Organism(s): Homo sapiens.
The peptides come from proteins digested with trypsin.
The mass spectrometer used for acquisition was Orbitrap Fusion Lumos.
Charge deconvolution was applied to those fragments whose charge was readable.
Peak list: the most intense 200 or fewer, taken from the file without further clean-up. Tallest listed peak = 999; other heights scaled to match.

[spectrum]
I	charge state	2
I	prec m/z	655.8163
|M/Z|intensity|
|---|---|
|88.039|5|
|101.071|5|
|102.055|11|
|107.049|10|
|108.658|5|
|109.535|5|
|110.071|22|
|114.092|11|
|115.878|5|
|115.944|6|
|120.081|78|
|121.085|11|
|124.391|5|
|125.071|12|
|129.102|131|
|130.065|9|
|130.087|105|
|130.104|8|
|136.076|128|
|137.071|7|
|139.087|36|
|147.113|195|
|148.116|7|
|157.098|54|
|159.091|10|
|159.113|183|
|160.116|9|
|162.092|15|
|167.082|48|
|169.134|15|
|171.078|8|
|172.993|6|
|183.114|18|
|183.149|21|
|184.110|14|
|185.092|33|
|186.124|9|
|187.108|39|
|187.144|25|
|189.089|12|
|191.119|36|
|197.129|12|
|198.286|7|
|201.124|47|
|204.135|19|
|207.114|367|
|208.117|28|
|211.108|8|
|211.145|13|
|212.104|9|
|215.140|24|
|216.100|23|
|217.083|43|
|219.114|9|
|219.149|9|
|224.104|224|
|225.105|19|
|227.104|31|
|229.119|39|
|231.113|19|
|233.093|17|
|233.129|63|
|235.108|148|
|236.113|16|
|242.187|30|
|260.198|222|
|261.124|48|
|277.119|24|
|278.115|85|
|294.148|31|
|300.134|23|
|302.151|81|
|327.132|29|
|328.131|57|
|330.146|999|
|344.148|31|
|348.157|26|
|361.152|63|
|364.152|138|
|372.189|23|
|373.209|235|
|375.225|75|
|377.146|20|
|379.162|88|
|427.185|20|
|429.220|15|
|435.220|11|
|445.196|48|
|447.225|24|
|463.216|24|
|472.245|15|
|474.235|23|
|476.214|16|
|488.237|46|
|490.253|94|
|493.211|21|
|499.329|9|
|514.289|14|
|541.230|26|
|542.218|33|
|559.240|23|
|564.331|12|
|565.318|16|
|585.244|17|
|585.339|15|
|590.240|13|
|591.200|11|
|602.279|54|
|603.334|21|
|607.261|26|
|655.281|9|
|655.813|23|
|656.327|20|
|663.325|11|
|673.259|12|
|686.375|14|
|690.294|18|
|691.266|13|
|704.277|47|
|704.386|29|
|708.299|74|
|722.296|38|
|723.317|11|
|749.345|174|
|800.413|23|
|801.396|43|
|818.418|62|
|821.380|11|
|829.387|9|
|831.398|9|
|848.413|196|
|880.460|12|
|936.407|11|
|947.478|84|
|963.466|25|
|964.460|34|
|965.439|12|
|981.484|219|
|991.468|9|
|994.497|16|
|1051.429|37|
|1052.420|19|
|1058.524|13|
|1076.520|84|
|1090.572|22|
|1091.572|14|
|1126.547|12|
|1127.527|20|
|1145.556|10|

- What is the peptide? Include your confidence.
  SFEVVFNDPEK (confidence 99%)

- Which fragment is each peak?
  147.113 y1
373.209 y3
488.237 y4
602.279 y5
749.345 y6
848.413 y7
947.478 y8
1076.520 y9
235.108 b2
364.152 b3
463.216 b4
129.102 y1-18
130.087 y1-17
585.244 y5-17
831.398 y7-17
1058.524 y9-18
207.114 a2
655.813 p^2+
327.132 internal NDP
377.146 internal FND
476.214 internal VFND
88.039 imm D
102.055 imm E
120.081 imm F
121.085 imm F isotope
130.104 y1-18 isotope
148.116 y1 isotope
208.117 a2 isotope
236.113 b2 isotope

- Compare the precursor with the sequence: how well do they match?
  That is an error of -0.8 ppm, since the calculated m/z is 655.8168.

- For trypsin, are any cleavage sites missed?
  Zero missed sites.

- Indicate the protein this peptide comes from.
  Thioredoxin-interacting protein (TXNIP, Q9H3M7), residues 9 to 19.

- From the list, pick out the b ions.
  b2, b3 and b4.